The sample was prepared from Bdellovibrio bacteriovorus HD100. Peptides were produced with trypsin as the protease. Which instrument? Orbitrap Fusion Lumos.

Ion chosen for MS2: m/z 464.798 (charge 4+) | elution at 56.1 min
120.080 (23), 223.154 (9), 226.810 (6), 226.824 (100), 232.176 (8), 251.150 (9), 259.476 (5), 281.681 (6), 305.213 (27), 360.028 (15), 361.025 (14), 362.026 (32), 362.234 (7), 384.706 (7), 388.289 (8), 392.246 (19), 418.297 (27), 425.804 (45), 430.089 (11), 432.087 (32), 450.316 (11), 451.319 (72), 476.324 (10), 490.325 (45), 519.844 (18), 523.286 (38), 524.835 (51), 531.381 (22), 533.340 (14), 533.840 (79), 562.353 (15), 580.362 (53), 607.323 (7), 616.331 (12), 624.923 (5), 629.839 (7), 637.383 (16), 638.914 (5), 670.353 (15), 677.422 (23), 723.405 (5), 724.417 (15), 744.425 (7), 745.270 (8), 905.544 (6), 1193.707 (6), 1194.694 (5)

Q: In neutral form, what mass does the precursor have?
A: 1855.163 Da, where the mass equals 4 times (m/z − 1.00728).

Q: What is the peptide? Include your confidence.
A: (+304.21)-LK(+304.21)ESPIEK(+304.21)
Probability: 99%
Other candidates: none

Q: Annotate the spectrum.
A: 281.681 = y2-H2O^2, 305.213 = whole tag, 418.297 = b1, 425.804 = b2^2, 451.319 = y1, 490.325 = b3^2, 524.835 = b4-H2O^2, 533.840 = b4^2, 562.353 = y2-H2O, 580.362 = y2, 638.914 = b6^2

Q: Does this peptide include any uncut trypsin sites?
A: 1; cleavage was missed after K2.

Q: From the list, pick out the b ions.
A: b1, b2, b3, b4 and b6.

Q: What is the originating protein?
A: Ribose-phosphate pyrophosphokinase (prs, Q6MJR5), residues 262 to 269.